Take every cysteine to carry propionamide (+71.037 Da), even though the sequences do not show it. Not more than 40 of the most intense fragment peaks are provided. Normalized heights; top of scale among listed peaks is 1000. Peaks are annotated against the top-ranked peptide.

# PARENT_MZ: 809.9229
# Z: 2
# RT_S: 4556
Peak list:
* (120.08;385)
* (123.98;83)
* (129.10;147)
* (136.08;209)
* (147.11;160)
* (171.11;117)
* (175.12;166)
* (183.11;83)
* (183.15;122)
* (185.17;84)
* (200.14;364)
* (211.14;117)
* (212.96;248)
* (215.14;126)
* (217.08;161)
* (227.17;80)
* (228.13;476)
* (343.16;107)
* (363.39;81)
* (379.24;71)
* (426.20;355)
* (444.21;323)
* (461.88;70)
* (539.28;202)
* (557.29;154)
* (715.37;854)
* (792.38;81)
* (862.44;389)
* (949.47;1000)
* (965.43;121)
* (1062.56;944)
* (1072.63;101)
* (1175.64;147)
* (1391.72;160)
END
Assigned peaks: immonium F = 120.08; y1 = 175.12; a2 = 200.14; internal TI = 215.14; internal DT = 217.08; internal II = 227.17; b2 = 228.13; b3 = 343.16; b4-H2O = 426.20; b4 = 444.21; b5-H2O = 539.28; b5 = 557.29; y7 = 715.37; y8 = 862.44; y9 = 949.47; y10 = 1062.56; y11 = 1175.64; y13 = 1391.72
Likeliest peptide: NLDTIISFPGGESLR
Estimated confidence: 0.99
Modifications: none; Elemental formula: C71H115N19O24; Theoretical neutral mass: 1617.8362 Da; Precursor error: -3.1 ppm; Explained intensity: 77%; Protein: Indoleamine 2,3-dioxygenase 2 (IDO2, E1BPE1); Taxon: Bos taurus; Precursor neutral mass: 1617.831 Da; Stretches of unproven order: N1-L2, P9-L14

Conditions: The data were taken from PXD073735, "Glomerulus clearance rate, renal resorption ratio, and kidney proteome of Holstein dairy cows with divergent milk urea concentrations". Taxonomy: Bos taurus. Sample conditions: strain: German Holstein; material: kidney cortex and medulla; medium: total mixed ration, 15% crude protein. Proteolysis was carried out with trypsin. Measured on Q Exactive HF.